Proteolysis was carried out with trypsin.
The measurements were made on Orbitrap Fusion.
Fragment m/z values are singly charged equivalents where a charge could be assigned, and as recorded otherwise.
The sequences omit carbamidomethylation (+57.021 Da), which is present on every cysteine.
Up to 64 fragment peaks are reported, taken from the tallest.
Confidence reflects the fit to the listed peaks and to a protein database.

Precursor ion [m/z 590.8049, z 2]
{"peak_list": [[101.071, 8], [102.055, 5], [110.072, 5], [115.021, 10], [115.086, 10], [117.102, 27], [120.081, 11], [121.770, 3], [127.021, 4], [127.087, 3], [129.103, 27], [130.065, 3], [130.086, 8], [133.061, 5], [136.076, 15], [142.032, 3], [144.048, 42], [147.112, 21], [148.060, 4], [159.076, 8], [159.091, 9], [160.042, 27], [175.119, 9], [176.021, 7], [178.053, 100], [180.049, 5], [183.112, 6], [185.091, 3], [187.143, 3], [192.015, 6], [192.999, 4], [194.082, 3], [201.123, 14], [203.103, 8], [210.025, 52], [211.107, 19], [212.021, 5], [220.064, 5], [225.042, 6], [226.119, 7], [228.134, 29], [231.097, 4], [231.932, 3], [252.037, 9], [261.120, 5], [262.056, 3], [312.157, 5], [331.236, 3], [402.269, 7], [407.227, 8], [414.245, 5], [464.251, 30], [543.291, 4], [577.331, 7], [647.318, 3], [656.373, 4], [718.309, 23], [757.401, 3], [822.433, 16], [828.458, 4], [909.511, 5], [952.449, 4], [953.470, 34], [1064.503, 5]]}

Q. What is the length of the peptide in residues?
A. The peptide has 11 residues.

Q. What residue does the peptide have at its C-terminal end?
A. Lysine, written K.

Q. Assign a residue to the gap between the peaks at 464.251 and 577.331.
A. The interval measures 113.080 and matches leucine or isoleucine (L/I), residue mass 113.084.

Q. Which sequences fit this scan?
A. VQMSSAIGPYK, probability 99%

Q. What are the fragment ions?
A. {"101.071": "Imm-Q", "129.103": "y1-H2O", "130.086": "y1-NH3", "136.076": "Imm-Y", "147.112": "y1", "211.107": "b2-NH3", "228.134": "b2", "407.227": "y3", "464.251": "y4", "577.331": "y5", "822.433": "y8", "953.470": "y9", "1064.503": "y10-NH3"}